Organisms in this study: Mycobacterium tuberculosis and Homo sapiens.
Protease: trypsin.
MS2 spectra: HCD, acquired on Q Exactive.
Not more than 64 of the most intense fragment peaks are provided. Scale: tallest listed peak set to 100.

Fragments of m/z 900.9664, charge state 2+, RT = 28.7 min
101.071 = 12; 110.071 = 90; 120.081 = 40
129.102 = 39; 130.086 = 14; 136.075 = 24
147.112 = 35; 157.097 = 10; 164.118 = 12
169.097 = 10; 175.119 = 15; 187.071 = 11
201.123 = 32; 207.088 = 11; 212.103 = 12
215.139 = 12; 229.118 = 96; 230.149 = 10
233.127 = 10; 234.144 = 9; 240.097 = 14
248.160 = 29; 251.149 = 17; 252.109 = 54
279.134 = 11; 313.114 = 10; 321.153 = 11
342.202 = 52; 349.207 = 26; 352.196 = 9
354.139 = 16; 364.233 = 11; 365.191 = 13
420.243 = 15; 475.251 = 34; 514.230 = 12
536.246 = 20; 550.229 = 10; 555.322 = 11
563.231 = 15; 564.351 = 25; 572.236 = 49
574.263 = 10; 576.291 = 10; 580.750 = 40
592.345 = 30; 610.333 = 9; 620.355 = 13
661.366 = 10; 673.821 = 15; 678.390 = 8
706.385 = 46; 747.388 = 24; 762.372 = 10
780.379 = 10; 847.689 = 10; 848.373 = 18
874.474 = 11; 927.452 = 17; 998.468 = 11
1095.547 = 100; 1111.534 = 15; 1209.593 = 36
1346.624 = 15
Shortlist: {"VELLHNPAFC(cam)SLATTK": 0.99}
Modifications: carbamidomethylation on C10
Elemental formula: C80H129N21O24S
Explained intensity: 64%
Backbone bonds with an ion: 12 of 15
Species: Homo sapiens
Fragment assignments: 110.071 immonium H | 120.081 immonium F | 129.102 y1-H2O | 130.086 y1-NH3 | 147.112 y1 | 169.097 internal-PA | 201.123 a2 | 212.103 internal-NP | 229.118 b2 | 230.149 y2-H2O | 248.160 y2 | 251.149 internal-LH | 252.109 internal-HN | 342.202 b3 | 349.207 y3 | 364.233 internal-LLH | 365.191 internal-LHN | 420.243 y4 | 564.351 a5 | 592.345 b5 | 620.355 y6 | 673.821 y12²⁺ | 678.390 a6 | 706.385 b6 | 762.372 y7-H2O | 780.379 y7 | 874.474 b8 | 927.452 y8 | 1095.547 y10 | 1209.593 y11